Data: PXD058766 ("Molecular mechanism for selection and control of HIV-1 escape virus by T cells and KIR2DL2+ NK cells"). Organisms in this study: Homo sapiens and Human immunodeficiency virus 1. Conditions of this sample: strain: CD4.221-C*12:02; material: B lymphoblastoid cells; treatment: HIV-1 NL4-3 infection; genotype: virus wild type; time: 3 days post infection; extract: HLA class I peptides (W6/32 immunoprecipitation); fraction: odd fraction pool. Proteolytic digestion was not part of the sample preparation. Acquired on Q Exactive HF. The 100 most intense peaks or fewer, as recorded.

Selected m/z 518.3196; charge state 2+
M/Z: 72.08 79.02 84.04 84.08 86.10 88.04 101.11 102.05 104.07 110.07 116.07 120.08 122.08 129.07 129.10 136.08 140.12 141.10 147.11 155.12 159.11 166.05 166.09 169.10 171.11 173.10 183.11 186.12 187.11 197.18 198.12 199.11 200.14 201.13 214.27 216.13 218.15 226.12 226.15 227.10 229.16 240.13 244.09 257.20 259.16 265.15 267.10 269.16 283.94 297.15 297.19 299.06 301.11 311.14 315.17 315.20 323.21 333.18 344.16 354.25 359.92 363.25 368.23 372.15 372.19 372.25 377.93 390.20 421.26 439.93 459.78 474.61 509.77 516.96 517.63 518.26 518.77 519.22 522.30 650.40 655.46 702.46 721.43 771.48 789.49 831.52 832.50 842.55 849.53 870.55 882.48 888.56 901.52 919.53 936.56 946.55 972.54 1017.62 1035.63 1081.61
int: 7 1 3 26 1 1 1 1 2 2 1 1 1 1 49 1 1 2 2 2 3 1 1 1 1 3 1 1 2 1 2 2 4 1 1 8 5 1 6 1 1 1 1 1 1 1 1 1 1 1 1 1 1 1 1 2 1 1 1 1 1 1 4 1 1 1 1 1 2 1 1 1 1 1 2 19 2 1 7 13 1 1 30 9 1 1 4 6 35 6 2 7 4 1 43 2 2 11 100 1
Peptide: VSKAKTRVF (99%)
Monoisotopic mass: 1034.6237 Da | Intensity explained: 63% | Bonds covered: 8 of 8 | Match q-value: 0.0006 | Protein: Active breakpoint cluster region-related protein (ABR, Q12979) | Protein positions: 535-543 | Residues whose order the peaks leave open: none
Assignments: 1035.63 = parent; 936.56 = y8; 849.53 = y7; 721.43 = y6; 84.08 = imm K-NH3; 650.40 = y5; 771.48 = b7; 522.30 = y4; 72.08 = imm V; 870.55 = b8; 842.55 = a8; 832.50 = y7-NH3; 368.23 = b4-H2O; 159.11 = a2; 187.11 = b2; 315.20 = b3; 421.26 = y3; 297.19 = b3-H2O; 919.53 = y8-NH3; 169.10 = b2-H2O; 831.52 = y7-H2O; 101.11 = imm K; 459.78 = y8-H2O++; 166.09 = y1; 120.08 = imm F; 265.15 = y2